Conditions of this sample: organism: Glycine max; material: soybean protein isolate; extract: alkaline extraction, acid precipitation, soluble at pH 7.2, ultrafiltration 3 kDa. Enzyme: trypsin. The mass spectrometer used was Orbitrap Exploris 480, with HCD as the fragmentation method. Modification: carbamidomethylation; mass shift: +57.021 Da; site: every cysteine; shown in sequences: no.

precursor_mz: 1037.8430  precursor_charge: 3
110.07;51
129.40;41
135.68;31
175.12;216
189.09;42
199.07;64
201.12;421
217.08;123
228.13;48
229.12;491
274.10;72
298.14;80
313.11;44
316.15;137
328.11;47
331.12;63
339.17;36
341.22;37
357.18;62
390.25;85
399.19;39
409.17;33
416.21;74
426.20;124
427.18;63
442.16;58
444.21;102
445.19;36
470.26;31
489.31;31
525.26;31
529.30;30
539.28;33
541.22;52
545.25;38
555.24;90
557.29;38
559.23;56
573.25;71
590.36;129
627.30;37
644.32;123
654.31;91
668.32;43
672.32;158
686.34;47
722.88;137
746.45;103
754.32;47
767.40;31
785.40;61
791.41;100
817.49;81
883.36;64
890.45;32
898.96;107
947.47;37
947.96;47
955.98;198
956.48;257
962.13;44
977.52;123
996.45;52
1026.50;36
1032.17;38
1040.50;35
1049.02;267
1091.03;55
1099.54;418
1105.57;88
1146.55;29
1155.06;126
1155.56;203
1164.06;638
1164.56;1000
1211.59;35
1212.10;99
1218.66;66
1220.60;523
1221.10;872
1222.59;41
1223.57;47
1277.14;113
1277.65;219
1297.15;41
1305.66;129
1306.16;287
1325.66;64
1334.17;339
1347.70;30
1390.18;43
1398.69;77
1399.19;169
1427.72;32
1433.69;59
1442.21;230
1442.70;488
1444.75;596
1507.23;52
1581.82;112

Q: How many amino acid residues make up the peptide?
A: Length: 28 residues.

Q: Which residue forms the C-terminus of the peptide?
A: Arginine, written R.

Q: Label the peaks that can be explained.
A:
mz,ion
175.12,y1 +R
390.25,y3 +SK
489.31,y4 +V
590.36,y5 +T
746.45,y7 +GV
817.49,y8 +A
977.52,y9 +C
1105.57,y10 +Q
1218.66,y11 +L
1347.70,y12 +E
1444.75,y13 +P
722.88,y13^2
1581.82,y14 +H
791.41,y14^2
898.96,y16^2 +SQ
955.98,y17^2 +N
1049.02,y18^2 +W
1099.54,y19^2 +T
1164.06,y20^2 +E
1220.60,y21^2 +I
1277.14,y22^2 +L
1305.66,y23^2 +G
1334.17,y24^2 +G
1398.69,y25^2 +E
1442.21,y26^2 +S
229.12,b2 +VE
316.15,b3 +S
445.19,b4 +E
559.23,b6 +GG
672.32,b7 +L
785.40,b8 +I
1427.72,y13-NH3
890.45,y16-NH3^2
947.47,y17-NH3^2
1040.50,y18-NH3^2
1091.03,y19-NH3^2
1155.06,y20-H2O^2
1155.56,y20-NH3^2
1211.59,y21-H2O^2
1212.10,y21-NH3^2
1325.66,y24-NH3^2
1390.18,y25-NH3^2
1433.69,y26-NH3^2
298.14,b3-H2O
427.18,b4-H2O
541.22,b6-H2O
654.31,b7-H2O
767.40,b8-H2O
201.12,a2
644.32,a7
1032.17,precursor-NH3^3
189.09,internal ES-CO
199.07,internal ES-H2O
217.08,internal ES
228.13,internal GGL
274.10,internal SEG
331.12,internal SEGG
341.22,internal GGLI
357.18,internal EGGL
110.07,Imm-H
947.96,y17-NH3^2+i
956.48,y17^2+i
1164.56,y20^2+i
1221.10,y21^2+i
1277.65,y22^2+i
1306.16,y23^2+i
1399.19,y25^2+i
1442.70,y26^2+i

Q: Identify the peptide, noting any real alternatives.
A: {"VESEGGLIETWNSQHPELQCAGVTVSKR": "confident"}

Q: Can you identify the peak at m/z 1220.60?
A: That's y21^2 at m/z 1220.60, in other words the last 21 residues (IETWNSQHPELQCAGVTVSKR), charge 2+.